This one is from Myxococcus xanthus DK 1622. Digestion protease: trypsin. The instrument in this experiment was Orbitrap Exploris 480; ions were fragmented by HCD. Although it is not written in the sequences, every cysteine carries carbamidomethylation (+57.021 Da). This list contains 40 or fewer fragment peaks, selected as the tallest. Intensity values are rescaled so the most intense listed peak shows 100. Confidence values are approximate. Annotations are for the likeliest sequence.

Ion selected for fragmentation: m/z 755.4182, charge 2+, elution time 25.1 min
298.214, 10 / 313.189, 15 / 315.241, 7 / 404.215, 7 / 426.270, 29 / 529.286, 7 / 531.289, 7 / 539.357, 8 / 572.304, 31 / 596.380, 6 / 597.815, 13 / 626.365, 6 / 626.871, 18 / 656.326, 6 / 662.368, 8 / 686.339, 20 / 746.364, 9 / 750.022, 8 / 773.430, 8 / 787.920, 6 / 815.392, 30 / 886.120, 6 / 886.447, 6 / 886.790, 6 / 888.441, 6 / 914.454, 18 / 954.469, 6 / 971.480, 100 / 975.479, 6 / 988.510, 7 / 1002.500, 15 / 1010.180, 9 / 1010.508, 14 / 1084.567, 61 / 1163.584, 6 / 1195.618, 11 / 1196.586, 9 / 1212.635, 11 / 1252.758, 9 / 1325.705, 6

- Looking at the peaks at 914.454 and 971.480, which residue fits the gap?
  The two peaks differ by 57.026; this matches glycine (G), residue mass 57.021.

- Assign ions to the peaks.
  298.21,b3
313.19,internal ALQ
404.22,y3
426.27,b4
539.36,b5
572.30,y5
596.38,b6
597.82,y11-H2O^2
686.34,y6
815.39,y7
914.45,y8
954.47,y9-NH3
971.48,y9
1084.57,y10
1212.64,y11
1325.71,y12

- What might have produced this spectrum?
  IALQLGVENPAQEK
Confidence: 99%